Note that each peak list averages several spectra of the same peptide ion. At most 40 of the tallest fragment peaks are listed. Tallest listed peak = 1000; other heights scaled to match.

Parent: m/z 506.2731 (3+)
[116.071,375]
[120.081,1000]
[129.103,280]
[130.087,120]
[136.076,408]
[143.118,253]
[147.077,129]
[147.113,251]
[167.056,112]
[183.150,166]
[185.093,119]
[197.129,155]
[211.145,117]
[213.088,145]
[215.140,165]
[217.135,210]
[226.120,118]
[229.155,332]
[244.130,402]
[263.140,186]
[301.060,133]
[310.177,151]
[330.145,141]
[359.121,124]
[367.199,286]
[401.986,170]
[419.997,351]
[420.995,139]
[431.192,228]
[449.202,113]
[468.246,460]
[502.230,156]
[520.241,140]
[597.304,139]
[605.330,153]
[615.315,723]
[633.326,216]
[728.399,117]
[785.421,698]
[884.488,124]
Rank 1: APSYTLVGLFTGYK [99%]
Modifications: none | Monoisotopic mass: 1515.7973 Da | Bond coverage: 9 of 13 | Organism: Escherichia coli | Order not shown by the fragments: A1-T5
Fragment annotation: 147.11 [y1 +K] | 310.18 [y2 +Y] | 367.20 [y3 +G] | 468.25 [y4 +T] | 615.32 [y5 +F] | 728.40 [y6 +L] | 785.42 [y7 +G] | 884.49 [y8 +V] | 520.24 [b5] | 633.33 [b6 +L] | 129.10 [y1-H2O] | 130.09 [y1-NH3] | 147.08 [y2-NH3++] | 597.30 [y5-H2O] | 502.23 [b5-H2O] | 605.33 [a6] | 185.09 [int(PS)] | 197.13 [int(TL-H2O)] | 215.14 [int(TL)] | 449.20 [int(PSYT)] | 120.08 [immonium F] | 136.08 [immonium Y]

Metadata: The material is from Escherichia coli. Fragmentation used: HCD.